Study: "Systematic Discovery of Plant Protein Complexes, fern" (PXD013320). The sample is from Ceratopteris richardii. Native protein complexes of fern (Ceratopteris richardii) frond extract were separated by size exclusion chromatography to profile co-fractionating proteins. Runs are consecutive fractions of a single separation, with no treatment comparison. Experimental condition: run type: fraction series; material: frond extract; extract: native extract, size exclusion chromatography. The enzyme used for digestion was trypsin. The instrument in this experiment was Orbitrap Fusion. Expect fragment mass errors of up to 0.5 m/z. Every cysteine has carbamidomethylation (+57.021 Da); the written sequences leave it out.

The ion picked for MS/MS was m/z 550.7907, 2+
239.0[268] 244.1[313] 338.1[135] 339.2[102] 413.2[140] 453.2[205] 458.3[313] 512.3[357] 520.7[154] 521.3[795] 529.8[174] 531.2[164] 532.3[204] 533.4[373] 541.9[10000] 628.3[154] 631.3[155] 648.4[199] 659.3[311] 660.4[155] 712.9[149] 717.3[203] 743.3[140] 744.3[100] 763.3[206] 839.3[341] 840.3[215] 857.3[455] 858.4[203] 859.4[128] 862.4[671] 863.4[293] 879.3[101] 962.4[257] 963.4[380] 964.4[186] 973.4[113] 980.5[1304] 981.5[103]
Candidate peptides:
1) HTVDGSFLPK (0.99)
PTMs: none; Molecular formula: C50H77N13O15; Explained intensity: 68%; Measured neutral mass: 1099.567 Da; Stretches of unproven order: G5-L8, P9-K10
Ions assigned:
ion	m/z
y2 +PK	244.1
y7	763.3
y8 +V	862.4
y9 +T	963.4
b2 +HT	239.0
b4 +VD	453.2
b8	857.3
b8-18	839.3
p-18(2+)	541.9
b8-18 M+1	840.3
b8 M+1	858.4
y8 M+1	863.4
y9 M+1	964.4